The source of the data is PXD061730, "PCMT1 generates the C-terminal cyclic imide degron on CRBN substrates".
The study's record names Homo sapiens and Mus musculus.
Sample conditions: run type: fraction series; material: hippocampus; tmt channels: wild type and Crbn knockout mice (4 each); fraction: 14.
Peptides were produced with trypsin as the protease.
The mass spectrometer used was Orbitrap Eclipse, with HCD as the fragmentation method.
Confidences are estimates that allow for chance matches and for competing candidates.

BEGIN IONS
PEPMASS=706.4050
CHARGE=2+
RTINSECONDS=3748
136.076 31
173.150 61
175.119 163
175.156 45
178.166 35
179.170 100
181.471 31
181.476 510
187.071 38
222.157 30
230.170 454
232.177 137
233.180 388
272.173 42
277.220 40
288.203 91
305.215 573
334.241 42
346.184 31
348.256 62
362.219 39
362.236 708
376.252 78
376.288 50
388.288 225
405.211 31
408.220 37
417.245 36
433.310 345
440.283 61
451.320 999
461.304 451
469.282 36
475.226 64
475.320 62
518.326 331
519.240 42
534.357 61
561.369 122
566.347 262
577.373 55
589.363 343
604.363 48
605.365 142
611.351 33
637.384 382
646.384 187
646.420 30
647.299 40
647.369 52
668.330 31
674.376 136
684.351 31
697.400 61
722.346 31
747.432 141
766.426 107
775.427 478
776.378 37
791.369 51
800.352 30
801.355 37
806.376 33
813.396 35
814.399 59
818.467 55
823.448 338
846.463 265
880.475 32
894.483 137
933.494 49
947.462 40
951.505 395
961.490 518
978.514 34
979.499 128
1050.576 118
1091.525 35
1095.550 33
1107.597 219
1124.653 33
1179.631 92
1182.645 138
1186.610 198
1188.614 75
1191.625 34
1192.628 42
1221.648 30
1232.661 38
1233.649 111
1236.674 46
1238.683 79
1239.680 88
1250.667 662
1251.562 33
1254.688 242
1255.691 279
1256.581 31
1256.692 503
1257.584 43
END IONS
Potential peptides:
- [TMTpro]-GVGAGEADK[TMTpro] - 99%
Formula: C48[13C]14H104N12[15N]4O20 | Mass error: -0.7 ppm | Matched intensity: 50% | Bond coverage: 8 of 8 | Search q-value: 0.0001 | From protein: Ribosomal protein S6 kinase delta-1 (Rps6kc1, Q8BLK9) | Residues: 862-870 | Order taken from the database: none
Fragment matches: 451.320 = y1+, 566.347 = y2+, 637.384 = y3+, 766.426 = y4+, 823.448 = y5+, 894.483 = y6+, 951.505 = y7+, 1050.576 = y8+, 362.236 = b1+, 461.304 = b2+, 518.326 = b3+, 589.363 = b4+, 646.384 = b5+, 775.427 = b6+, 846.463 = b7+, 961.490 = b8+, 933.494 = y7-H2O+, 334.241 = a1+, 433.310 = a2+, 561.369 = a4+, 747.432 = a6+, 818.467 = a7+, 697.400 = prec-H2O++, 187.071 = internal-GE, 305.215 = whole tag